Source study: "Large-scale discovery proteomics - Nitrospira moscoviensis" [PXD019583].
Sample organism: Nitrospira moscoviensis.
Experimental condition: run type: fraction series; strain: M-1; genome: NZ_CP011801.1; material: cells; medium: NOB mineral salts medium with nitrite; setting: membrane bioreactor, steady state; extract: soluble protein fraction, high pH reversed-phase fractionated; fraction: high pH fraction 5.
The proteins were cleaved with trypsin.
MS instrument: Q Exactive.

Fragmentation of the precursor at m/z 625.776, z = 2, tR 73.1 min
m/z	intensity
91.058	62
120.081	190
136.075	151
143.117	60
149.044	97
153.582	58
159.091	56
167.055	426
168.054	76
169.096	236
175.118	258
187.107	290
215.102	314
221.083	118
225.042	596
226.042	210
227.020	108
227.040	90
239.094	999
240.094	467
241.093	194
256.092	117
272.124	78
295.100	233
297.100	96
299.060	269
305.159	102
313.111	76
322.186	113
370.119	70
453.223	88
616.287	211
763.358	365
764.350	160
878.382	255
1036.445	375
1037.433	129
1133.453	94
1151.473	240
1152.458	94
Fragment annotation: 120.081 imm. F, 136.075 imm. Y, 175.118 y1, 187.107 a2, 215.102 b2, 272.124 b3, 305.159 y2-NH3, 322.186 y2, 453.223 y3, 616.287 y4, 763.358 y5, 878.382 y6, 1036.445 y8, 1133.453 y9-H2O, 1151.473 y9
What it could be: {"VDGTDFYMFR": "confident"}
Chemical formula: C57H79N13O17S | Theoretical neutral mass: 1249.5438 Da | Matched intensity: 38% | Backbone bonds with an ion: 9 of 9 | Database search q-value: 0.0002 | Protein: DUF4331 domain-containing protein (NITMOv2_0564, A0A0K2G7U3) | Species: Nitrospira moscoviensis | Neutral mass: 1249.537 Da | Stretches of unproven order: none